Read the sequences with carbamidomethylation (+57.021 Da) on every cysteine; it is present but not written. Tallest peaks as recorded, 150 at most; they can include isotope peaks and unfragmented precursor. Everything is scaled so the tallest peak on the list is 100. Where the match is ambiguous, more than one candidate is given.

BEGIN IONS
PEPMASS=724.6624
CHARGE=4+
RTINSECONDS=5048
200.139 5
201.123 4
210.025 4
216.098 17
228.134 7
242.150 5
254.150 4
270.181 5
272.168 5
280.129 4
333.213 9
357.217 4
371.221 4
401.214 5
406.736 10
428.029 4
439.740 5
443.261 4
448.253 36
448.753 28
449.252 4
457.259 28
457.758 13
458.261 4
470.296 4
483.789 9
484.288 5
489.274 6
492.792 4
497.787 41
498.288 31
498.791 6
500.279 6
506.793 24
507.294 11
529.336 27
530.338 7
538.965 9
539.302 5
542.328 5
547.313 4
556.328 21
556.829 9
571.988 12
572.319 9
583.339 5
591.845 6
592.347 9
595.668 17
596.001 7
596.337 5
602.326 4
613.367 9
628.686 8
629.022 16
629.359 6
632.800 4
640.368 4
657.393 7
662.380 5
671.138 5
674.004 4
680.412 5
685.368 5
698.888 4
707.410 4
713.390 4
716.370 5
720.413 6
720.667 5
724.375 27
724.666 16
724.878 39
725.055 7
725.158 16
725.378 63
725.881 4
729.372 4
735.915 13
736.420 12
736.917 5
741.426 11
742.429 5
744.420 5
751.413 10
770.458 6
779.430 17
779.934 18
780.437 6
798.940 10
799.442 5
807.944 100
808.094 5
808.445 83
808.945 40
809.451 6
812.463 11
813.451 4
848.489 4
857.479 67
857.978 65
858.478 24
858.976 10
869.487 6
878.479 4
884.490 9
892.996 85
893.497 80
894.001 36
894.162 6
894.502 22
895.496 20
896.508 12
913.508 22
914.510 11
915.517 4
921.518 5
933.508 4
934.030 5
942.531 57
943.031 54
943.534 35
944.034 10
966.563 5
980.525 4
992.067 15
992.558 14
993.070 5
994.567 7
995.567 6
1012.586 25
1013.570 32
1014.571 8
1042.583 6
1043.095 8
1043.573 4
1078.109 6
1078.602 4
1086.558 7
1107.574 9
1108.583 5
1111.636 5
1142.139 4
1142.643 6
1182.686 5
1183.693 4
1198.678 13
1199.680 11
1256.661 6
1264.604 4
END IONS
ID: SQGKVLQATVVAVGSGSKGKGGEIQPVSVK, 0.99
Mods: none
Elemental formula: C125H219N37O41
Precursor mass error: +0.5 ppm
Share of listed intensity explained: 78%
From protein: 10 kDa heat shock protein, mitochondrial (HSPE1, P61604)
Location: 37-66
Taxon: Homo sapiens
Measured neutral mass: 2894.620 Da
Order not fixed by the main ion series: S1-Q2, G3-K4, S17-K18, G19-K20, G21-I24, P26-V27, S28-K30
Fragment matches:
m/z 807.944: y17++
m/z 892.996: y19++
m/z 808.445: y17++ iso1
m/z 893.497: y19++ iso1
m/z 857.479: y18++
m/z 857.978: y18++ iso1
m/z 942.531: y20++
m/z 943.031: y20++ iso1
m/z 497.787: b10-H2O++
m/z 808.945: y17++ iso2
m/z 448.253: b9-H2O++
m/z 894.001: y19++ iso2
m/z 943.534: y20++ iso2
m/z 1013.570: y10
m/z 498.288: b10-H2O++ iso1
m/z 457.259: b9++
m/z 448.753: b9-H2O++ iso1
m/z 529.336: y5
m/z 1012.586: b10
m/z 506.793: b10++
m/z 858.478: y18++ iso2
m/z 913.508: b9
m/z 894.502: y19++ iso3
m/z 556.328: b11++
m/z 779.934: y16++ iso1
m/z 779.430: y16++
m/z 595.668: y19+++
m/z 216.098: b2
m/z 629.022: y20+++ iso1
m/z 724.666: prec++++
m/z 992.067: y21++
m/z 1198.678: y12
m/z 735.915: y15++
m/z 457.758: b9++ iso1
m/z 736.420: y15++ iso1
m/z 571.988: y18+++
m/z 1199.680: y12 iso1
m/z 741.426: b7
m/z 812.463: b8
m/z 914.510: b9 iso1
m/z 507.294: b10++ iso1
m/z 406.736: b8++
m/z 944.034: y20++ iso3
m/z 798.940: y17-H2O++
m/z 858.976: y18++ iso3
m/z 333.213: y3
m/z 572.319: y18+++ iso1
m/z 538.965: y17+++
m/z 556.829: b11++ iso1
m/z 613.367: b6
m/z 592.347: b12++ iso1
m/z 884.490: y19-NH3++
m/z 628.686: y20+++
m/z 1014.571: y10 iso1
m/z 530.338: y5 iso1
m/z 657.393: y6
m/z 596.001: y19+++ iso1
m/z 994.567: b10-H2O
m/z 228.134: internal AVG
m/z 591.845: b12++
m/z 869.487: b19-NH3++
m/z 1078.109: y23++
m/z 498.791: b10-H2O++ iso2
m/z 995.567: b10-H2O iso1
m/z 500.279: b5
m/z 809.451: y17++ iso3
m/z 629.359: y20+++ iso2
m/z 1042.583: y22++
m/z 1142.643: y24++ iso1
m/z 780.437: y16++ iso2
m/z 799.442: y17-H2O++ iso1
m/z 742.429: b7 iso1
m/z 1182.686: b12
m/z 596.337: y19+++ iso2
m/z 270.181: internal VVA
m/z 736.917: y15++ iso2
m/z 539.302: y17+++ iso1
m/z 242.150: internal LQ
m/z 401.214: b4
m/z 201.123: internal TV
m/z 915.517: b9 iso2
m/z 1078.602: y23++ iso1
m/z 640.368: y6-NH3
m/z 449.252: b9-H2O++ iso2
m/z 698.888: y14-NH3++
m/z 1142.139: y24++
m/z 707.410: y14++
m/z 1183.693: b12 iso1
m/z 458.261: b9++ iso2

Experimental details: The study's record names Homo sapiens and Mus musculus. Protease: trypsin. The spectra were recorded on Q Exactive.